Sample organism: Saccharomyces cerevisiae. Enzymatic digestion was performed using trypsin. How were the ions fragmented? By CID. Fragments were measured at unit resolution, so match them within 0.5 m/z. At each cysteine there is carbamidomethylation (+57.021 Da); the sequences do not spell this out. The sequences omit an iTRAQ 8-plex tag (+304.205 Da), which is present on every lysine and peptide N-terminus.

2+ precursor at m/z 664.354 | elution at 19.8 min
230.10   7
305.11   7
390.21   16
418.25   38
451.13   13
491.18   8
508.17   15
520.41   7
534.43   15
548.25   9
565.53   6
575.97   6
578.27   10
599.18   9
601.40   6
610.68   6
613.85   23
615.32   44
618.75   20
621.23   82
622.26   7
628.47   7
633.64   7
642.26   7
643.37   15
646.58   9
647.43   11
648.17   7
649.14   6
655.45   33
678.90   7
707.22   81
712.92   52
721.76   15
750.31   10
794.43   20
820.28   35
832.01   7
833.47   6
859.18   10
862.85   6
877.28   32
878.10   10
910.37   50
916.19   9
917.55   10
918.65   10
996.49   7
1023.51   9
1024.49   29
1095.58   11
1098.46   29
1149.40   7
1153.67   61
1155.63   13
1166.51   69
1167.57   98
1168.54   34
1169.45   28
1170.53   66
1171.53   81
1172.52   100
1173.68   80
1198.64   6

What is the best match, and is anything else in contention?
LCELGFER
Assignment confidence: high, 99%

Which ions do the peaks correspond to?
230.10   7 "unknown"
305.11   7 "unknown"
390.21   16 "a1+"
418.25   38 "b1+"
451.13   13 "y3+"
491.18   8 "y4-NH3+"
508.17   15 "y4+"
520.41   7 "unknown"
534.43   15 "unknown"
548.25   9 "unknown"
565.53   6 "unknown"
575.97   6 "unknown"
578.27   10 "b2+"
599.18   9 "unknown"
601.40   6 "unknown"
610.68   6 "unknown"
613.85   23 "unknown"
615.32   44 "unknown"
618.75   20 "unknown"
621.23   82 "y5+"
622.26   7 "y5+ 13C"
628.47   7 "unknown"
633.64   7 "unknown"
642.26   7 "unknown"
643.37   15 "unknown"
646.58   9 "unknown"
647.43   11 "unknown"
648.17   7 "unknown"
649.14   6 "unknown"
655.45   33 "precursor-H2O++"
678.90   7 "unknown"
707.22   81 "b3+"
712.92   52 "unknown"
721.76   15 "unknown"
750.31   10 "y6+"
794.43   20 "unknown"
820.28   35 "b4+"
832.01   7 "unknown"
833.47   6 "unknown"
859.18   10 "unknown"
862.85   6 "unknown"
877.28   32 "b5+"
878.10   10 "b5+ 13C"
910.37   50 "y7+"
916.19   9 "unknown"
917.55   10 "unknown"
918.65   10 "unknown"
996.49   7 "a6+"
1023.51   9 "unknown"
1024.49   29 "b6+"
1095.58   11 "unknown"
1098.46   29 "unknown"
1149.40   7 "unknown"
1153.67   61 "b7+"
1155.63   13 "unknown"
1166.51   69 "unknown"
1167.57   98 "unknown"
1168.54   34 "unknown"
1169.45   28 "unknown"
1170.53   66 "unknown"
1171.53   81 "unknown"
1172.52   100 "unknown"
1173.68   80 "unknown"
1198.64   6 "unknown"

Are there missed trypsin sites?
No missed sites.